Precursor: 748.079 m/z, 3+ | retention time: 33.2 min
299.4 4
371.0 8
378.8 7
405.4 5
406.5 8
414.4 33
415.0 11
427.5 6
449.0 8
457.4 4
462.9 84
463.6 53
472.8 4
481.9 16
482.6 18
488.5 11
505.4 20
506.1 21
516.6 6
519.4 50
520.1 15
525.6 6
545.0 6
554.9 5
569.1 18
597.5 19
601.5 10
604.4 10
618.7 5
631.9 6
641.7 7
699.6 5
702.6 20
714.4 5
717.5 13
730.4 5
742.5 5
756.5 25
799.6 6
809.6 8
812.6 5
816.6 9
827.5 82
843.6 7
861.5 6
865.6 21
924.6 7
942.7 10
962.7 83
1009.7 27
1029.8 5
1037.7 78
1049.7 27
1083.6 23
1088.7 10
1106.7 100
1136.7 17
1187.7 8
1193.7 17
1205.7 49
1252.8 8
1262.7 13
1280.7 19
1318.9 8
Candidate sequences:
- LAHRYDAPIVGSPYTIELVK, secure, 99%
Elemental formula: C104H164N26O29 | Bond coverage: 13 of 19 | Precursor neutral mass: 2241.215 Da | Residues the ladder does not order: L1-A2, H3-D6, L18-K20
Ions assigned: b6^2 at 378.8; b7^2 at 414.4; b8^2 at 462.9; y8^2 at 481.9; y4 at 488.5; b9^2 at 519.4; y9^2 at 525.6; y10-18^2 at 545.0; b10^2 at 569.1; b11^2 at 597.5; y5 at 601.5; y6 at 702.6; b6 at 756.5; b7-18 at 809.6; b15-18^2 at 812.6; b7 at 827.5; y7 at 865.6; b8 at 924.6; b17^2 at 942.7; y8 at 962.7; a9 at 1009.7; y18^2 at 1029.8; b9 at 1037.7; y9 at 1049.7; y10 at 1106.7; b10 at 1136.7; b11 at 1193.7; y11 at 1205.7; b12-18 at 1262.7; b12 at 1280.7; y12 at 1318.9

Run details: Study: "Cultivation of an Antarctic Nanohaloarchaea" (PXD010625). Sample details: run type: fraction series; organism: Candidatus Nanohaloarchaeum antarcticus with Halorubrum lacusprofundi (enrichment co-culture); material: cells (whole cell protein extract); extract: SDS-PAGE gel slice, in-gel trypsin digest; fraction: gel slice 52-95 kDa. The sample was digested using trypsin. Analysis was carried out on Orbitrap Fusion Lumos. The fragment scans are low resolution (about ±0.5 m/z).